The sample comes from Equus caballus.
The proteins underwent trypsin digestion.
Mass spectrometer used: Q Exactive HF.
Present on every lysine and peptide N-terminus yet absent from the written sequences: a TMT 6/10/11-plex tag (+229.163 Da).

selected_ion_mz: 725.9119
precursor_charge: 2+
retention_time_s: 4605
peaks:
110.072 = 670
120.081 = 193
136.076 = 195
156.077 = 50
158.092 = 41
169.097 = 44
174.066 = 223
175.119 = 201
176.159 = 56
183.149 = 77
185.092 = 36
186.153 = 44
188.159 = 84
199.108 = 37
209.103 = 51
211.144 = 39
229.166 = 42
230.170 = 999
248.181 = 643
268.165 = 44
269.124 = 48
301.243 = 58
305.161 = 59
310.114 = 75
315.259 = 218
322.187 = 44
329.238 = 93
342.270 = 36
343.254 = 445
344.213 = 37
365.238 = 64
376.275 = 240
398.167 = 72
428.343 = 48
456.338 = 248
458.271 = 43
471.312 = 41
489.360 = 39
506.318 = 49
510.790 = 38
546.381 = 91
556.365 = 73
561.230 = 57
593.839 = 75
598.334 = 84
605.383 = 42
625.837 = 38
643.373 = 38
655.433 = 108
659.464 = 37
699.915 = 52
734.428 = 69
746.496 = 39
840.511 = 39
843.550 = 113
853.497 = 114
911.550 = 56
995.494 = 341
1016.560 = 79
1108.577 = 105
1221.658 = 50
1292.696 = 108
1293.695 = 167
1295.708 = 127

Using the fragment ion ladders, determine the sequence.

The precursor sits at m/z 725.9119 with charge 2+, so the neutral mass is 1449.809 Da.

y series read C-terminus first; origin at water plus a proton (19.018):
y1 175.119: +156.101 = R
y2 322.187: +147.068 = F
y4 598.334: +276.147 = a gap (could be L/I + Y, in either order)
y(n) 995.494: +397.160 = residues not identified by this step
y(n) 1108.577: +113.083 = L/I
From the end of the y ladder to the whole peptide (MH+): 342.24 = L/I with the terminal +229.16

b series (read from the N-terminus; start 1.007, a proton):
b1 343.254: +342.247 = L/I with the terminal +229.16
b2 456.338: +113.084 = L/I
b(n) 853.497: +397.159 = residues not identified by this step
b(n) 1016.560: +163.063 = Y
From the final b ion to the whole peptide (MH+ minus water): 416.25 = residues not identified by this step

b 1016.560 plus y 322.187 differs from the neutral mass plus two protons by 113.08 = L/I

Sequence with mass gaps: LL<397.159>YLFR. Each L may be isoleucine.

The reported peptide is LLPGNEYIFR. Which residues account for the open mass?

PGNE accounts for the 397.159 gap (calc. 397.160).
The peptide's calculated mass is 1449.818 Da.

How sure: 0.99
Labelled peaks: immonium F at 120.08 | immonium Y at 136.08 | y1-NH3 at 158.09 | y1 at 175.12 | intact tag at 230.17 | internal LPG at 268.17 | internal PGN at 269.12 | y2-NH3 at 305.16 | a1 at 315.26 | y2 at 322.19 | b1 at 343.25 | internal PGNE at 398.17 | a2 at 428.34 | b2 at 456.34 | internal PGNEY at 561.23 | y4 at 598.33 | b6 at 853.50 | y8 at 995.49 | b7 at 1016.56 | y9 at 1108.58